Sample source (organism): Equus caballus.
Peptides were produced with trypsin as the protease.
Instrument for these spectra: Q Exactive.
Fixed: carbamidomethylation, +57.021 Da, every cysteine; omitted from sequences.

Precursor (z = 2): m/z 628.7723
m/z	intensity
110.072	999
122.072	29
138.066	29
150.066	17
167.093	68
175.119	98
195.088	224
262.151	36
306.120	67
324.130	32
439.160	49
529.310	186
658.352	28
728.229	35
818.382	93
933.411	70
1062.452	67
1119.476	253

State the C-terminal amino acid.
Arginine, symbol R.

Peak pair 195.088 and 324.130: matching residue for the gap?
It works out to 129.042, which fits glutamate (E) (residue mass 129.043).

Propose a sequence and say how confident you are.
  HGEDCEPAVSR 99%

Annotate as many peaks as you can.
110.07 immonium H | 167.09 a2 | 175.12 y1 | 195.09 b2 | 262.15 y2 | 306.12 b3-H2O | 324.13 b3 | 439.16 b4 | 529.31 y5 | 658.35 y6 | 728.23 b6 | 818.38 y7 | 933.41 y8 | 1062.45 y9 | 1119.48 y10

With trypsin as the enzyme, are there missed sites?
Zero missed sites.

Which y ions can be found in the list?
y1, y2, y5, y6, y7, y8, y9 and y10.